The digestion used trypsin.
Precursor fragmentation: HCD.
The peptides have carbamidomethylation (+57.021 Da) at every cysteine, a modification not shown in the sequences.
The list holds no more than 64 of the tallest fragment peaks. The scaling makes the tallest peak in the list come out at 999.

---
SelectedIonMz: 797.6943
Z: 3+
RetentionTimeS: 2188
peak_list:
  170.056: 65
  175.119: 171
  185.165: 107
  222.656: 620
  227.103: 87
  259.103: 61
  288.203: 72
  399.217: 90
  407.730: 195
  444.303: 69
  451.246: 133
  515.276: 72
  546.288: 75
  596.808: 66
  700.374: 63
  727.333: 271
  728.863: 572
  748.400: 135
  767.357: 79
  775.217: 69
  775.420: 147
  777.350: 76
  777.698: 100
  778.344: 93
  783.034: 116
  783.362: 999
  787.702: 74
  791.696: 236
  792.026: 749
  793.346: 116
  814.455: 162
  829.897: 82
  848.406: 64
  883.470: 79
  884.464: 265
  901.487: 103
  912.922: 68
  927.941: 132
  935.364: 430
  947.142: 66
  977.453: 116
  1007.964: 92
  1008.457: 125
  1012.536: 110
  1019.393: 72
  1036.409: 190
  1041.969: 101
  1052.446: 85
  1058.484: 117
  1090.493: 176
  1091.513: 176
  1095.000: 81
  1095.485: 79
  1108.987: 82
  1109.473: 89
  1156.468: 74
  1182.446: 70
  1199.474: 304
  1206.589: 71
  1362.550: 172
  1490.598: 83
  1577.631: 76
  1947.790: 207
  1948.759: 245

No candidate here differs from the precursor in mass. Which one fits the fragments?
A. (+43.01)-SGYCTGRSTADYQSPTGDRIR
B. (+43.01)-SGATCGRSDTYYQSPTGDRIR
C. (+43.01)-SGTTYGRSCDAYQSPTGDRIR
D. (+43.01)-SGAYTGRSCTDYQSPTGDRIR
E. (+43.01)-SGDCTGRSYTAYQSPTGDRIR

B ((+43.01)-SGATCGRSDTYYQSPTGDRIR). In terms of matched b and y ions, the counts are 17 for A, 22 for B, 17 for C, 18 for D and 17 for E.

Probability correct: 99%
Labelled peaks: 792.026 -> parent-17(3+), 222.656 -> y3(2+), 728.863 -> y12(2+), 935.364 -> b9, 1199.474 -> b11, 884.464 -> y8-17, 791.696 -> parent-18(3+), 1947.790 -> b18, 407.730 -> y7(2+), 1036.409 -> b10, 1362.550 -> b12, 175.119 -> y1, 814.455 -> y7, 451.246 -> y8(2+), 927.941 -> y16-17(2+), 1008.457 -> y17-17(2+) 13C, 1058.484 -> y18-17(2+), 901.487 -> y8, 1007.964 -> y17-17(2+), 399.217 -> y7-17(2+), 1052.446 -> b19(2+), 1490.598 -> b13, 829.897 -> y14(2+), 1108.987 -> b20(2+), 883.470 -> y8-18, 1577.631 -> b14, 1019.393 -> b10-17, 288.203 -> y2, 515.276 -> y9(2+), 1182.446 -> b11-17, 444.303 -> y3, 596.808 -> y10(2+), 170.056 -> b2-18, 700.374 -> y6-17, 259.103 -> b3